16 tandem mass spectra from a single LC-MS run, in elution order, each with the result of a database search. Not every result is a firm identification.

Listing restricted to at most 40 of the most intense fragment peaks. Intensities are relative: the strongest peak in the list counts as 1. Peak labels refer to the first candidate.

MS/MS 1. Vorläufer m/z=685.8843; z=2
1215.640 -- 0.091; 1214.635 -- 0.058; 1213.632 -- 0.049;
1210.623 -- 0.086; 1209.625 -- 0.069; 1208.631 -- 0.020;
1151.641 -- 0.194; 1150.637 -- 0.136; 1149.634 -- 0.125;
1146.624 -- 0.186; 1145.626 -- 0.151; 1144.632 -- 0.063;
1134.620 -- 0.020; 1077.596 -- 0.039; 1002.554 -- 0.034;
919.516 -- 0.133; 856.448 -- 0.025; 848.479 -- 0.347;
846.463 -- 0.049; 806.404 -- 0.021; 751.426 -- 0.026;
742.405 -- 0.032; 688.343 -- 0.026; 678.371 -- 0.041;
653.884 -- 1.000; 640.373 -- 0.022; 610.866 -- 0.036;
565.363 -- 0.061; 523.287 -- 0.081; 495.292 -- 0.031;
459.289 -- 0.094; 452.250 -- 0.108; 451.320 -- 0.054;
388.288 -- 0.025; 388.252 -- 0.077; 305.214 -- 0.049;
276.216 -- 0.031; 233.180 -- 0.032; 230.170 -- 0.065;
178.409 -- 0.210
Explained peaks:
y1 +K[+304.2071]	451.320
y2 +N	565.363
y4 +GE	751.426
y5 +P	848.479
y6 +A	919.516
b1 +[+304.2071]-M[+15.9949]	452.250
b2 +A	523.287
b5 +PGE	806.404
b2-64	459.289
b5-64	742.405
b6-64	856.448
a2	495.292
precursor-64^2	653.884
tag ion	305.214
Candidate: [+304.2071]-M[+15.9949]APGENK[+304.2071]
Confidence in the match: 99%
PTMs: a TMTpro tag on the N-terminus, oxidation on M1 and a TMTpro tag on K7; Calculated mass: 1369.7521 Da; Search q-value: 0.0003; Organism: Homo sapiens; Peptide ends: one end was not made by the enzyme; Order not fixed by the main ion series: G4-E5

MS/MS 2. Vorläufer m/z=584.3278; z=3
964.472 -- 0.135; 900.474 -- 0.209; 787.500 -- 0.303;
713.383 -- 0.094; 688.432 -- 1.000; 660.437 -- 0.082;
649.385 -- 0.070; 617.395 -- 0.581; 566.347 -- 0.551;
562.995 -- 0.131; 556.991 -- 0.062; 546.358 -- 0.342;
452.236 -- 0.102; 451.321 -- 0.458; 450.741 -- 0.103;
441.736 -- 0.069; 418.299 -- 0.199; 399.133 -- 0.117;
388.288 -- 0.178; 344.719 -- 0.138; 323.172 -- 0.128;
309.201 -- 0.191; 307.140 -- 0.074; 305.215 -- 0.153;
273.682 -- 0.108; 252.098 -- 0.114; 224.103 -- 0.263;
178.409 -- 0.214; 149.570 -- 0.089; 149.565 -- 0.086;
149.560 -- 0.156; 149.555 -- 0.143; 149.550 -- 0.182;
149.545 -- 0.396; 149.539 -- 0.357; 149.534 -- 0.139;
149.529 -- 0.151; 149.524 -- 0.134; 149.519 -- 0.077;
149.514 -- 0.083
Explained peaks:
y1 +K[+304.2071]	451.321
y2 +D	566.347
y3 +M[+15.9949]	713.383
y6 +D[-18.0106]GP	964.472
b1 +[+304.2071]-L	418.299
b2 +Q	546.358
b3 +A	617.395
b4 +A	688.432
b5 +V	787.500
y3-64	649.385
y6-64	900.474
a4	660.437
precursor-64^3	562.995
int. D[-18.0106]GP	252.098
int. D[-18.0106]GPM[+15.9949]	399.133
tag ion	305.215
Candidate: [+304.2071]-LQAAVD[-18.0106]GPM[+15.9949]DK[+304.2071]
Confidence in the match: 85%
Could also be: anything else - 15%
PTMs: a TMTpro tag on the N-terminus, dehydration on D6, oxidation on M9 and a TMTpro tag on K11; Calculated mass: 1749.9581 Da; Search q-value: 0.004; Organism: Homo sapiens; Order not fixed by the main ion series: D6-P8

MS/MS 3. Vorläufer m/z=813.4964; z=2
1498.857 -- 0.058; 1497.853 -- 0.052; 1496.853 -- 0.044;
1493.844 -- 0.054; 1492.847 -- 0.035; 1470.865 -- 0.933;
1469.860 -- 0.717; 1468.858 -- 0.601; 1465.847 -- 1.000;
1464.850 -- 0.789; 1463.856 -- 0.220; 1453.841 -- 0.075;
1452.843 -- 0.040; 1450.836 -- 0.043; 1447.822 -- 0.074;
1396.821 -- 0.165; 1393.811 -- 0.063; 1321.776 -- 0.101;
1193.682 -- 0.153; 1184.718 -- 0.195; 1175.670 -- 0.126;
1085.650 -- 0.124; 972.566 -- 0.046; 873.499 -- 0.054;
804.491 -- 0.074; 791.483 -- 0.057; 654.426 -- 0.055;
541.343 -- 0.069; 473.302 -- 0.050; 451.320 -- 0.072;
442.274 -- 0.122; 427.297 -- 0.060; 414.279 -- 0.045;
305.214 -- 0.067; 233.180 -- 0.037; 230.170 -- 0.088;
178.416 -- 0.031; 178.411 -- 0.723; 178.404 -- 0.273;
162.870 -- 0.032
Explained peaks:
y1 +K[+304.2071]	451.320
y5	873.499
y6 +V	972.566
y7 +L	1085.650
y8 +V	1184.718
b1 +[+304.2071]-H	442.274
b2 +V	541.343
b3 +L	654.426
b8	1175.670
a1	414.279
precursor-18^2	804.491
tag ion	305.214
Candidate: [+304.2071]-HVLVTLGEK[+304.2071], carrying a sodium ion in place of a proton (+21.982 Da) at an undetermined site
Confidence in the match: 40%
Could also be: anything else - 60%

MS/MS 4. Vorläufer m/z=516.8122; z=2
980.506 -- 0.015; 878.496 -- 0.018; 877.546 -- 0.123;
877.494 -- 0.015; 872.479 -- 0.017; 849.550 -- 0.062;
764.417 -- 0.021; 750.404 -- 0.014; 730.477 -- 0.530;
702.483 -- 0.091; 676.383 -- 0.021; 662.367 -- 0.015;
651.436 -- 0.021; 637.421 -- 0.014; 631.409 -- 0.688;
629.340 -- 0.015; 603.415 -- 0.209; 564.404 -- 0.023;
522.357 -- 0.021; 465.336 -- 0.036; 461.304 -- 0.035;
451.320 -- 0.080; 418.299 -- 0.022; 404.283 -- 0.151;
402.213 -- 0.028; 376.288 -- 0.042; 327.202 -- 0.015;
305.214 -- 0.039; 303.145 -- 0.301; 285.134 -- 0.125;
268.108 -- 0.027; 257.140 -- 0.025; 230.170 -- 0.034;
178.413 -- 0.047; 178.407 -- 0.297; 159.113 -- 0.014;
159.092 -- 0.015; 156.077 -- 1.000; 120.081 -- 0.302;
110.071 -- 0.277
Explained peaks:
y1 +H	156.077
y2 +F	303.145
y3 +V	402.213
y6 +GGL	629.340
b1 +[+304.2071]-V	404.283
b2 +G	461.304
b4 +GL	631.409
b5 +V	730.477
b6 +F	877.546
y2-18	285.134
a1	376.288
a4	603.415
a5	702.483
a6	849.550
int. GGLV	327.202
immonium H	110.071
immonium F	120.081
tag ion	305.214
Candidate: [+304.2071]-VGGLVFH
Confidence in the match: 95%
PTMs: a TMTpro tag on the N-terminus; Calculated mass: 1031.6089 Da; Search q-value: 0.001; Organism: Homo sapiens; Peptide ends: one end was not made by the enzyme; Order not fixed by the main ion series: G3-L4

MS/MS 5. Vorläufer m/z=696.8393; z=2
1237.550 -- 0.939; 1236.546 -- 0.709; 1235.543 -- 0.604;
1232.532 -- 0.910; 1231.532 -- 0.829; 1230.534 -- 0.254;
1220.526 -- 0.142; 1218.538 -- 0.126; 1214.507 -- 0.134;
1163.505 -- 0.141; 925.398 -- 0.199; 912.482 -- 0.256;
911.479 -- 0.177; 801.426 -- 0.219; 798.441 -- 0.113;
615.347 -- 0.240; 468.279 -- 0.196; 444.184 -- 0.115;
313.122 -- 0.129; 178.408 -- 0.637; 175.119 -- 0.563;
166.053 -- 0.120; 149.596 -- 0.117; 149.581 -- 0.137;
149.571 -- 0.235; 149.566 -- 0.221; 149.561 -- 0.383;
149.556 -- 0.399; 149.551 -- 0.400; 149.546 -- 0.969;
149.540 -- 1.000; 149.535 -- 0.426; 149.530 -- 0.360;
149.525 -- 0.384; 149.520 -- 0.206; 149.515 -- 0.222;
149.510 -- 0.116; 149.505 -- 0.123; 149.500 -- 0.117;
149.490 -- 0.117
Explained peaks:
y1 +R	175.119
y7	925.398
b1 +[+304.2071]-Y	468.279
b2 +F	615.347
b3 +W	801.426
y4-17	444.184
Candidate: [+304.2071]-YFWMNGDR
Confidence in the match: 60%
Could also be: anything else - 40%

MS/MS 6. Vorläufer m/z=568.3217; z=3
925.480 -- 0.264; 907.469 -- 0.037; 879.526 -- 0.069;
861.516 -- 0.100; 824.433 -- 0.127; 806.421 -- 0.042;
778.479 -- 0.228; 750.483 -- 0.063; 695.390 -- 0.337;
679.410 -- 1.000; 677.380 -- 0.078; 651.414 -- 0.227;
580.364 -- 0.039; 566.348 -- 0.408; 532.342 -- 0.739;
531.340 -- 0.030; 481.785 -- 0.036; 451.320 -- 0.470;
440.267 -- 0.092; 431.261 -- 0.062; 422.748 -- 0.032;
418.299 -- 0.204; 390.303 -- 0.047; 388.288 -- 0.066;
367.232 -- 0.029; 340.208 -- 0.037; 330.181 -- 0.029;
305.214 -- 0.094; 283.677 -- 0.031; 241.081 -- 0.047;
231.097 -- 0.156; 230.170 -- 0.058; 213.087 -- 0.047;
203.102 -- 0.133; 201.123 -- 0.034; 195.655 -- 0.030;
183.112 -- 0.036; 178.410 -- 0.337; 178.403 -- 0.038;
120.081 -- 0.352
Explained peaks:
y1 +K[+304.2071]	451.320
y2 +D	566.348
y2^2	283.677
y3 +E	695.390
y4 +E	824.433
y5 +T	925.480
b1 +[+304.2071]-I	418.299
b2 +N	532.342
b3 +F	679.410
b4 +V	778.479
b5 +T	879.526
y3-18	677.380
y4-18	806.421
y5-18	907.469
b5-18	861.516
a1	390.303
a3	651.414
a4	750.483
int. VT-18	183.112
int. VT	201.123
int. TE-28	203.102
int. TE-18	213.087
int. TE	231.097
immonium F	120.081
tag ion	305.214
Candidate: [+304.2071]-INFVTEEDK[+304.2071]
Confidence in the match: 99%
PTMs: a TMTpro tag on the N-terminus and a TMTpro tag on K9; Calculated mass: 1701.9434 Da; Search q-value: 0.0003; Organism: Homo sapiens; Peptide ends: one end was not made by the enzyme; Order not fixed by the main ion series: none

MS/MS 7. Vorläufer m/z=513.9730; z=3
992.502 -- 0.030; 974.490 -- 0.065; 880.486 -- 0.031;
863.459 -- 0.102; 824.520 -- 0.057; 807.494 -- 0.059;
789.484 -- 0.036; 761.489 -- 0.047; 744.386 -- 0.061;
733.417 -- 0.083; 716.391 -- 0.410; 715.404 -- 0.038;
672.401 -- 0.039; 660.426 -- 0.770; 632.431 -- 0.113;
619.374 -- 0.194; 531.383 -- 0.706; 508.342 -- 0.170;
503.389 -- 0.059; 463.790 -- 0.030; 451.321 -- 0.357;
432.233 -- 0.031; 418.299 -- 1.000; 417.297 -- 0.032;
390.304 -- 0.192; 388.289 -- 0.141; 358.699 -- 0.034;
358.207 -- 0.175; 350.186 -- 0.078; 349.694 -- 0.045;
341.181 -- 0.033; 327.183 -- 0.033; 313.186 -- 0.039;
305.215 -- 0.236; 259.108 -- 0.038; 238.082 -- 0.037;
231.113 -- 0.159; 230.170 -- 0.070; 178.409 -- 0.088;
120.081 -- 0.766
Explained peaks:
y1 +K[+304.2071]	451.321
y2 +G	508.342
y4 +N[-17.0265]Q	733.417
y5 +F	880.486
b1 +[+304.2071]-L	418.299
b2 +L	531.383
b3 +E	660.426
b4 +F	807.494
y3-17	619.374
y4-18	715.404
y4-17	716.391
y4-17^2	358.699
y5-17	863.459
y5-17^2	432.233
y6-17	992.502
b4-18	789.484
a1	390.304
a2	503.389
a3	632.431
immonium F	120.081
tag ion	305.215
Candidate: [+304.2071]-LLEFN[-17.0265]QGK[+304.2071]
Confidence in the match: 60%
Could also be: [+304.2071]-LLEFNQ[-17.0265]GK[+304.2071] - 15%; anything else - 25%
Too few site-determining ions to place the modification firmly.

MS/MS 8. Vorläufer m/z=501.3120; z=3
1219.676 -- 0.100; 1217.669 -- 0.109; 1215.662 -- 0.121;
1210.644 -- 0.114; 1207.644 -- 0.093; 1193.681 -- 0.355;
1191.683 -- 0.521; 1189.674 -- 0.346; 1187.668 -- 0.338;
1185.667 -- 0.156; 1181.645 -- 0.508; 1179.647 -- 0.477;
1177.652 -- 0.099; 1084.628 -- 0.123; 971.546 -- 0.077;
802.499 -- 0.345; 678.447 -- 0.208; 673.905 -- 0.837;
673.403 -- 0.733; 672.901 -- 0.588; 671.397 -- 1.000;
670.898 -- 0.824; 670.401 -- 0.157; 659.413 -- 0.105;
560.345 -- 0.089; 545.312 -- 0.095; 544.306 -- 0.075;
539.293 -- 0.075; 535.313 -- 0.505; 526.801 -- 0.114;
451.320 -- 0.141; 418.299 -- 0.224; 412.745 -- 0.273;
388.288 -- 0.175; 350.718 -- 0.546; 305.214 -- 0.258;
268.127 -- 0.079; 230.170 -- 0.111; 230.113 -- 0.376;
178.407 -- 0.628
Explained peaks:
y1 +K[+304.2071]	451.320
y3 +IN	678.447
y6 +GVD[+21.9819]	971.546
y7 +I	1084.628
b1 +[+304.2071]-I	418.299
tag ion	305.214
Candidate: [+304.2071]-IIGVDINK[+304.2071], carrying a sodium ion in place of a proton (+21.982 Da) at an undetermined site
Confidence in the match: 40%
Could also be: anything else - 60%

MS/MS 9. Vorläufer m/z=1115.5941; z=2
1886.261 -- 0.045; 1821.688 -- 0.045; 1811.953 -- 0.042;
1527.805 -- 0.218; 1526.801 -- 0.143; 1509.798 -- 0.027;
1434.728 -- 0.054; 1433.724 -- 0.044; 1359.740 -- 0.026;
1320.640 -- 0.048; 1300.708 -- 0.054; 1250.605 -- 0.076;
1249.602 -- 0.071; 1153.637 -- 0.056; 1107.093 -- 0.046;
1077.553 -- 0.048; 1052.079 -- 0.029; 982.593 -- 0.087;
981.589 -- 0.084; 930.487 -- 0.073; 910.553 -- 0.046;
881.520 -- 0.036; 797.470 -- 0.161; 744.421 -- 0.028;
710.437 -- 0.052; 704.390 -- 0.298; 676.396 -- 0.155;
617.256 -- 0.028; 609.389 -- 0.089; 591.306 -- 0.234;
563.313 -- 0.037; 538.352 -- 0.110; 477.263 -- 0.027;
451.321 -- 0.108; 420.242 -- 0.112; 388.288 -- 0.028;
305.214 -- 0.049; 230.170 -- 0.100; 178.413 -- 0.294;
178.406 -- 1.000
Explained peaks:
y1 +K[+304.2071]	451.321
y2 +S	538.352
y3 +A	609.389
y4 +T	710.437
y5 +S	797.470
y6 +I	910.553
y7 +A	981.589
y9 +GD	1153.637
y10 +F	1300.708
y12 +PE	1526.801
b1 +[+304.2071]-N[+0.9840]	420.242
b2 +G	477.263
b3 +N	591.306
b4 +L	704.390
b6 +PE	930.487
b7 +F	1077.553
b9 +GD	1249.602
b10 +A	1320.640
b11 +I	1433.724
a3	563.313
a4	676.396
precursor-17^2	1107.093
int. PEFGDA	617.256
tag ion	305.214
y7 M+1	982.593
b9 M+1	1250.605
b11 M+1	1434.728
y12 M+1	1527.805
Candidate: [+304.2071]-N[+0.9840]GNLPEFGDAISTASK[+304.2071]
Confidence in the match: 99%
PTMs: a TMTpro tag on the N-terminus, deamidation on N1 and a TMTpro tag on K16; Calculated mass: 2229.1774 Da; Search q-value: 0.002; Organism: Homo sapiens; Order not fixed by the main ion series: P5-E6, G8-D9

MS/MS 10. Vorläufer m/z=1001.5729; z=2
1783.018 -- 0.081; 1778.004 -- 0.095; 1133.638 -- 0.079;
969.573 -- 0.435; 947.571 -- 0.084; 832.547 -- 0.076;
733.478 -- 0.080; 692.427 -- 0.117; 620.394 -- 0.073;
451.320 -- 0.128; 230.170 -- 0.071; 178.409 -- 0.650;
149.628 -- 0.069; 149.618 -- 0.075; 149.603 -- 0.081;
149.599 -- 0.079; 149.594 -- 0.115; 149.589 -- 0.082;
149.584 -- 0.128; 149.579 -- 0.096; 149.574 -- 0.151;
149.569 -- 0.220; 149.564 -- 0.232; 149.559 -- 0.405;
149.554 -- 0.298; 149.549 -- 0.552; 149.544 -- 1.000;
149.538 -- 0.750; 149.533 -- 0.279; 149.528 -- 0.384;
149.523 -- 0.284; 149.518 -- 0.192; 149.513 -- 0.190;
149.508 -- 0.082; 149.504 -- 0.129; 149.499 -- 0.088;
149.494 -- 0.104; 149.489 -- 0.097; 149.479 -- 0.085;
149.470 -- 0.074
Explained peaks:
y1 +K[+304.2071]	451.320
b3 +[+304.2071]-TLT	620.394
b4 +I	733.478
b5 +V	832.547
b6 +D	947.571
b8 +T[+27.9949]G	1133.638
y4-64	692.427
precursor-64^2	969.573
Candidate: [+304.2071]-TLTIVDT[+27.9949]GIGM[+15.9949]TK[+304.2071]
Confidence in the match: 20%
Could also be: [+304.2071]-TLTLVDT[+27.9949]GIGM[+15.9949]TK[+304.2071] - 20%; anything else - 60%
These differ only by I and L, which have the same mass.

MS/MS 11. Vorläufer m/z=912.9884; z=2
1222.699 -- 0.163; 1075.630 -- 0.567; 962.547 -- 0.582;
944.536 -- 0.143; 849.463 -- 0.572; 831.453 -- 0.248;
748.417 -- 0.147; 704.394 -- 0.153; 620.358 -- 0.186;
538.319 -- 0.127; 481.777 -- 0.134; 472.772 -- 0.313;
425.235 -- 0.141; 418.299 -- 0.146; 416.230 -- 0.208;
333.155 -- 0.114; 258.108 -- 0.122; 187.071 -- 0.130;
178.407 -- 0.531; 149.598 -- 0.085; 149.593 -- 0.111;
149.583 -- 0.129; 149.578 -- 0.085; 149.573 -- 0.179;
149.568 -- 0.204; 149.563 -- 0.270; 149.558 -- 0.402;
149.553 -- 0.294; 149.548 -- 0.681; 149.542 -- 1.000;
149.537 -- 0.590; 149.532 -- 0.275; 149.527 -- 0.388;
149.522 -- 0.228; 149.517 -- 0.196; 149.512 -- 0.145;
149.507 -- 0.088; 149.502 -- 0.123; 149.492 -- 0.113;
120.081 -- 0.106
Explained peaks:
b1 +[+304.2071]-L	418.299
b3 +SD	620.358
b4 +Q	748.417
b5 +T	849.463
b6 +I	962.547
b7 +L	1075.630
b8 +F	1222.699
b5-18	831.453
b6-18	944.536
int. AGE	258.108
int. FQG	333.155
immonium F	120.081
Candidate: [+304.2071]-LSDQTILFQGAGEAA
Confidence in the match: 99%
PTMs: a TMTpro tag on the N-terminus; Calculated mass: 1823.9590 Da; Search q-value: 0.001; Organism: Homo sapiens; Peptide ends: one end was not made by the enzyme; Order not fixed by the main ion series: S2-D3, Q9-A15

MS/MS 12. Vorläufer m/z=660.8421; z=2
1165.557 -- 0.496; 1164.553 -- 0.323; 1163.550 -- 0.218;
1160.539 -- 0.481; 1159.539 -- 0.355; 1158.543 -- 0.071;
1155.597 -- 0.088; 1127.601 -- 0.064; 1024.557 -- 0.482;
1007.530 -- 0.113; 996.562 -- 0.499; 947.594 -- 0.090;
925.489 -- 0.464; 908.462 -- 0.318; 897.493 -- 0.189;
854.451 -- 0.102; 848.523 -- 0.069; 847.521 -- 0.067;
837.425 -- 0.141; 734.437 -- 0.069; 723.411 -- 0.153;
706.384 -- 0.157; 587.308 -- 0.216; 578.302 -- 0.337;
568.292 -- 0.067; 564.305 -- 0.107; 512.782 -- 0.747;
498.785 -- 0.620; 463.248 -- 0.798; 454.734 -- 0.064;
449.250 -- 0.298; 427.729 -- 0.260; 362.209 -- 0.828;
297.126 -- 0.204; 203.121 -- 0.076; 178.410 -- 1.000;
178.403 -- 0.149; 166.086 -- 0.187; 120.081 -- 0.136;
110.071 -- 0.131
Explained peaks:
y1 +F	166.086
y2 +M	297.126
b3 +[+304.2071]-RFD	723.411
b4 +M	854.451
b4^2	427.729
b5 +A	925.489
b5^2	463.248
b6 +V	1024.557
b6^2	512.782
b7 +M	1155.597
b7^2	578.302
b3-17	706.384
b4-17	837.425
b5-17	908.462
b5-17^2	454.734
b6-17	1007.530
a5	897.493
a6	996.562
a7	1127.601
immonium F	120.081
Candidate: [+304.2071]-RFDMAVMF
Confidence in the match: 98%
PTMs: a TMTpro tag on the N-terminus; Calculated mass: 1319.6691 Da; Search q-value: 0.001; Organism: Homo sapiens; Peptide ends: one end was not made by the enzyme; Order not fixed by the main ion series: R1-D3

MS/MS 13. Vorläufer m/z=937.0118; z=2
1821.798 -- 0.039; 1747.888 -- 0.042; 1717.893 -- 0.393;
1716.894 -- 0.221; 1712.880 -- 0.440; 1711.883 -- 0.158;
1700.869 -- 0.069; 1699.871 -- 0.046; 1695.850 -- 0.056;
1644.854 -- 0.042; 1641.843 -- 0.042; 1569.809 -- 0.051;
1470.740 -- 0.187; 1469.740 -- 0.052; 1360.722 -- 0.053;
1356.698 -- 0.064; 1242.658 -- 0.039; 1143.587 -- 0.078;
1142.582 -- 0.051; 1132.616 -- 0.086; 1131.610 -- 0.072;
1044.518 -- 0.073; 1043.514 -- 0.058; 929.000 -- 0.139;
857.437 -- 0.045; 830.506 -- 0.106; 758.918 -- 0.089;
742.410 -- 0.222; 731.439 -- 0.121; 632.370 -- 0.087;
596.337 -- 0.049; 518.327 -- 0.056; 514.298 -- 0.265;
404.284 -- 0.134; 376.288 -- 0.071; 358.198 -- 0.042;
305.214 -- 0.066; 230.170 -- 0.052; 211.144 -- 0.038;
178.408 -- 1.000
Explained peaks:
y3 +PLE	358.198
y4 +R	514.298
y6 +LD	742.410
y7 +D	857.437
y8 +W	1043.514
y9 +V	1142.582
y12 +NNV	1469.740
b1 +[+304.2071]-V	404.284
b2 +N	518.327
b3 +N	632.370
b4 +V	731.439
b5 +V	830.506
b7 +WD	1131.610
a1	376.288
tag ion	305.214
y8 M+1	1044.518
b7 M+1	1132.616
Candidate: [+304.2071]-VNNVVWDLDRPLE
Confidence in the match: 99%
PTMs: a TMTpro tag on the N-terminus; Calculated mass: 1872.0066 Da; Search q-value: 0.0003; Organism: Homo sapiens; Peptide ends: one end was not made by the enzyme; Order not fixed by the main ion series: L8-D9, P11-E13

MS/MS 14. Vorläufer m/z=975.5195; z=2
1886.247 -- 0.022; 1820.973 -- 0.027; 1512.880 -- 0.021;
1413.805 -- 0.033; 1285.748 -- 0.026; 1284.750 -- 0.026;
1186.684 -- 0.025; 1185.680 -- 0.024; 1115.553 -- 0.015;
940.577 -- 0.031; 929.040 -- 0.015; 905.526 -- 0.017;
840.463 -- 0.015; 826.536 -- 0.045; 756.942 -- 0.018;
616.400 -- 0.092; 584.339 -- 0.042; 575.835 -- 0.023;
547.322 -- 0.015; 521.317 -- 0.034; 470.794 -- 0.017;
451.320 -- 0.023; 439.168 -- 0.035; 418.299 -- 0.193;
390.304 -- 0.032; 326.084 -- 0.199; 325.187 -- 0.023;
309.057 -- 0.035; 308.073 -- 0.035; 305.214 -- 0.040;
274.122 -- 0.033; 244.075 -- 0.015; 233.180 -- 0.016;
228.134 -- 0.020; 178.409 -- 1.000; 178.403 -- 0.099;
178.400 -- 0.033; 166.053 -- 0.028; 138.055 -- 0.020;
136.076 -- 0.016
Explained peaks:
y1 +M[+15.9949]	166.053
y2 +C[+57.0215]	326.084
y3 +I	439.168
b1 +[+304.2071]-I	418.299
b3 +PT	616.400
b5 +PL	826.536
b6 +N	940.577
b9 +TSG	1185.680
b10 +V	1284.750
y2-18	308.073
a1	390.304
int. PLN	325.187
tag ion	305.214
b9 M+1	1186.684
b10 M+1	1285.748
Candidate: [+304.2071]-IPTPLNTSGVQVIC[+57.0215]M[+15.9949]
Confidence in the match: 99%
PTMs: a TMTpro tag on the N-terminus, carbamidomethylation on C14 and oxidation on M15; Calculated mass: 1949.0287 Da; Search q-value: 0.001; Organism: Homo sapiens; Peptide ends: one end was not made by the enzyme; Order not fixed by the main ion series: P2-T3, P4-L5, T7-G9, Q11-V12

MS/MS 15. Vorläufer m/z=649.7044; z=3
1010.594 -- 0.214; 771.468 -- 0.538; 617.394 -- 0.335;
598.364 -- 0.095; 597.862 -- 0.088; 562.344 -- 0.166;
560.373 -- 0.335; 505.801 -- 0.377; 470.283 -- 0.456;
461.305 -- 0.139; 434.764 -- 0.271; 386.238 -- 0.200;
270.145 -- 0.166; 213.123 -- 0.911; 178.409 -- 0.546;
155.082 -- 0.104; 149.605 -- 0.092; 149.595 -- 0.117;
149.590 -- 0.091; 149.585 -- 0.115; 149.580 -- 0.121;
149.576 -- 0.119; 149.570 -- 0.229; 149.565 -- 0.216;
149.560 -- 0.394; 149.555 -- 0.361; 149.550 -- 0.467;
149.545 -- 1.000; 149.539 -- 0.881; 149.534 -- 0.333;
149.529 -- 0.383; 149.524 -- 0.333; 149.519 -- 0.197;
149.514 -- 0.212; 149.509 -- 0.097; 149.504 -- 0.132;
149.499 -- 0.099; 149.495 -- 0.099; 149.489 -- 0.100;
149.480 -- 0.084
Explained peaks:
y2 +PP	213.123
y3 +G	270.145
b2 +[+304.2071]-GV	461.305
b3 +V	560.373
b4 +G	617.394
b6 +PG	771.468
b9 +PAA	1010.594
Candidate: [+304.2071]-GVVGPGPAAIAALGGGGAGPP
Confidence in the match: 90%
PTMs: a TMTpro tag on the N-terminus; Calculated mass: 1946.0910 Da; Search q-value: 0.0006; Organism: Homo sapiens; Peptide ends: one end was not made by the enzyme; Order not fixed by the main ion series: G1-V2, P5-G6, P7-A9, I10-A18

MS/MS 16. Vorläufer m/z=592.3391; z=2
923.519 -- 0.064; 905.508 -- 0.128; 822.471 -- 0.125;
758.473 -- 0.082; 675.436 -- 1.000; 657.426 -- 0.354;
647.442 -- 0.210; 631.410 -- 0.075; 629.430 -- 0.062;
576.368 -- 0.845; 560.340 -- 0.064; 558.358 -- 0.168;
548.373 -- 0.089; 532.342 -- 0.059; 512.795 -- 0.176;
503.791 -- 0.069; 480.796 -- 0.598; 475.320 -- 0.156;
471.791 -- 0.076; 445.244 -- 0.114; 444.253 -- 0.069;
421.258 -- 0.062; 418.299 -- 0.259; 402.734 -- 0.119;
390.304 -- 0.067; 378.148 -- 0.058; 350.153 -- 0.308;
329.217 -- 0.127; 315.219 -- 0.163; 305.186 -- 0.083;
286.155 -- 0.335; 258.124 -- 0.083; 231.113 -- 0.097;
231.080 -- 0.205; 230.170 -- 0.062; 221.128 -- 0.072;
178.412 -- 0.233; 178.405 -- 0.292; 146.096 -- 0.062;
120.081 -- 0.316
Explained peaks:
b1 +[+304.2071]-I	418.299
b2 +G	475.320
b3 +T	576.368
b4 +V	675.436
b5 +M[+15.9949]	822.471
b6 +T[-18.0106]	905.508
y4-64	445.244
b3-18	558.358
b4-18	657.426
b5-64	758.473
a1	390.304
a3	548.373
a4	647.442
precursor-64^2	560.340
int. M[+15.9949]T[-18.0106]	231.080
int. T[-18.0106]F	231.113
int. M[+15.9949]T[-18.0106]F	378.148
immonium F	120.081
Candidate: [+304.2071]-IGTVM[+15.9949]T[-18.0106]FL
Confidence in the match: 45%
Could also be: anything else - 55%

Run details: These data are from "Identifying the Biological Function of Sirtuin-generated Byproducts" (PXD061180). In terms of species, the sample is from Homo sapiens. Sample details: strain: HCT116; material: cell lysate; extract: soluble fraction after 48-58 °C heat gradient; multiplexed treatments: water control, O-acetyl-ADP-ribose, ADP-ribose, nicotinamide, NAD, AMP (1 mM each). Cleaved with trypsin. How were the spectra acquired? On Orbitrap Fusion Lumos, using HCD.